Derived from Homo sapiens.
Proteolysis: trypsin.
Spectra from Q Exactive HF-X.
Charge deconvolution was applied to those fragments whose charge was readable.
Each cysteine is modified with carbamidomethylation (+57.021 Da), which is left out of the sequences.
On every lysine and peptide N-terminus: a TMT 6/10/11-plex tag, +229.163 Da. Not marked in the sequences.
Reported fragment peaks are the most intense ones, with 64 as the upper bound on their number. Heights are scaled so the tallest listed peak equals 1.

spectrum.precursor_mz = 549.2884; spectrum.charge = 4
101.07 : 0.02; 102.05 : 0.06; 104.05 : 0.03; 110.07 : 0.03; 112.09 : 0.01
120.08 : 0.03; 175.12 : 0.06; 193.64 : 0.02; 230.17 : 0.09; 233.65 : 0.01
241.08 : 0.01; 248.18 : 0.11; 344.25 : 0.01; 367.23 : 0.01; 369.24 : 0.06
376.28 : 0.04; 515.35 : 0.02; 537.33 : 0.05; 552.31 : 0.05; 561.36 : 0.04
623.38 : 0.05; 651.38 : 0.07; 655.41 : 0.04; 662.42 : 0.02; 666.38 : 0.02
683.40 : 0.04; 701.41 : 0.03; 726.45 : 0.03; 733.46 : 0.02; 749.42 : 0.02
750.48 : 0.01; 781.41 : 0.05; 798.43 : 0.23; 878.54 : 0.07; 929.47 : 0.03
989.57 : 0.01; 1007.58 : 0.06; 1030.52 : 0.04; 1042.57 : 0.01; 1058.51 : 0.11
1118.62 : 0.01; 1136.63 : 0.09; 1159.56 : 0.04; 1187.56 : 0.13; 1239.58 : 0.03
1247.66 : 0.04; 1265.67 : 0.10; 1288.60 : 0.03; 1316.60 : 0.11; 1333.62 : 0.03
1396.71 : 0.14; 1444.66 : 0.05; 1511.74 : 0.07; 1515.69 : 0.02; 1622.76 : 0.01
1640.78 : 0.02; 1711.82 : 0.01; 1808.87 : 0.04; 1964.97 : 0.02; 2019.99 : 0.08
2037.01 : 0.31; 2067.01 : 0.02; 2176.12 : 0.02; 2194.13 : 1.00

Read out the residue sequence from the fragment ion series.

For the precursor at m/z 549.2884 in charge state 4+, the neutral mass is 2193.124 Da.

y series, reading in from the C-terminus, initial value water plus a proton (19.018):
y1 175.12: +156.10 = R
y 750.48: +575.36 = a gap (residues unknown)
y 878.54: +128.06 = Q
y 1007.58: +129.04 = E
y 1136.63: +129.05 = E
y 1265.67: +129.04 = E
y 1396.71: +131.04 = M
y 1511.74: +115.03 = D
y 1640.78: +129.04 = E
y 1711.82: +71.04 = A
y 1808.87: +97.05 = P
From the last y ion to the intact peptide (MH+): 385.26 = R with the terminal +229.16

b-ion ladder, read starting at the N-terminus, from a single proton (1.007):
b 683.40: +682.39 = a gap (residues unknown)
b 798.43: +115.03 = D
b 929.47: +131.04 = M
b 1058.51: +129.04 = E
b 1187.56: +129.05 = E
b 1316.60: +129.04 = E
b 1444.66: +128.06 = Q
b 1515.69: +71.03 = A
MH+ - H2O - last b ion: 660.43 = a gap (residues unknown)

Given the precursor mass, the b ion at 1515.69 and the y ion at 175.12 break bonds that are 504.33 apart: maybe F + K(+229.16); order not shown

Result: RPAEDMEEEQA<gap 504.33>R, incomplete where a mass is shown.

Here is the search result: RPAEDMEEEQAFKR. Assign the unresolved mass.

FK[+229.1629] accounts for the 504.33 gap (calc. 504.326).
The whole peptide comes to 2193.125 Da, against 2193.124 measured.

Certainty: very high
Marked peaks: 2194.13 -> p, 798.43 -> b5, 1396.71 -> y9, 1187.56 -> b8, 1058.51 -> b7, 1316.60 -> b9, 1265.67 -> y8, 230.17 -> cleaved tag, 1136.63 -> y7, 878.54 -> y5, 1511.74 -> y10, 1007.58 -> y6, 102.05 -> Imm-E, 175.12 -> y1, 781.41 -> b5-NH3, 1444.66 -> b10, 537.33 -> b3-NH3, 1159.56 -> a8, 655.41 -> a4, 1030.52 -> a7, 1808.87 -> y13, 683.40 -> b4, 1247.66 -> y8-H2O, 929.47 -> b6, 104.05 -> Imm-M, 120.08 -> Imm-F, 1288.60 -> a9, 662.42 -> y3-NH3, 1640.78 -> y11, 515.35 -> y2-NH3, 193.64 -> b1²⁺, 101.07 -> Imm-Q, 666.38 -> b4-NH3, 733.46 -> y4-NH3, 1515.69 -> b11, 367.23 -> y4-NH3²⁺, 1118.62 -> y7-H2O, 750.48 -> y4, 1711.82 -> y12, 112.09 -> Imm-R-NH3, 233.65 -> b2-NH3²⁺, 1622.76 -> y11-H2O, 989.57 -> y6-H2O